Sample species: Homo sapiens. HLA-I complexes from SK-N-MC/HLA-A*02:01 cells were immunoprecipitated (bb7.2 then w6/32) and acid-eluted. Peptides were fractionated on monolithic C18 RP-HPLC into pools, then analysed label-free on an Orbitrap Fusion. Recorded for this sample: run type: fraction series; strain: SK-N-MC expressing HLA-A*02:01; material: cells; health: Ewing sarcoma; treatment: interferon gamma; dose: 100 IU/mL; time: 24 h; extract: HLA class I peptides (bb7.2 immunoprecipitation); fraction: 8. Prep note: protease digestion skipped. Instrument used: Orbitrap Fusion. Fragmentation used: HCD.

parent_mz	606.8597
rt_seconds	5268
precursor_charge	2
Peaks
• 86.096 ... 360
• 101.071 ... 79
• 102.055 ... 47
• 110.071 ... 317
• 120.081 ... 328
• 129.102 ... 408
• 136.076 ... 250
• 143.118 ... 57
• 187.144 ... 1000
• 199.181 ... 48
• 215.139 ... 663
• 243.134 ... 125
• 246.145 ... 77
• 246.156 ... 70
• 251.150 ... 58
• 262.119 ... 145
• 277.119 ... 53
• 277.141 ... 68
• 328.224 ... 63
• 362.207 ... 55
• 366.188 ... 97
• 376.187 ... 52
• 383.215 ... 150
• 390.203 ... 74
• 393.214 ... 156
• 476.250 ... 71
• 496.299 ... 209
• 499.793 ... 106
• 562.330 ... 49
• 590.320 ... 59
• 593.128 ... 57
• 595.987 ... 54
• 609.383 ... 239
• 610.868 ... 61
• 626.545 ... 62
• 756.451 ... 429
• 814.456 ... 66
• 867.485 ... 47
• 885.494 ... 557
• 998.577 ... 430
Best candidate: TLIEFLLHRA [99%]
PTMs: none; Formula: C57H93N15O14; Theoretical neutral mass: 1211.7026 Da; Precursor error: +1.8 ppm; Share of listed intensity explained: 75%; Cleavages seen: 8 of 9; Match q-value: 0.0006; Protein match: Mediator of RNA polymerase II transcription subunit 14 (MED14, O60244); Location: 53-62; Species: Homo sapiens; Precursor neutral mass: 1211.705 Da
Assigned peaks: {"immonium L/I": 86.096, "immonium E": 102.055, "immonium H": 110.071, "immonium F": 120.081, "a_2": 187.144, "b_2": 215.139, "internal IE": 243.134, "y_2": 246.156, "internal LH": 251.150, "internal EF": 277.119, "b_3": 328.224, "y_3-NH3": 366.188, "y_3": 383.215, "internal IEF": 390.203, "y_4": 496.299, "y_8^2": 499.793, "b_9^2": 562.330, "y_5": 609.383, "y_6": 756.451, "y_7-H2O": 867.485, "y_7": 885.494, "y_8": 998.577}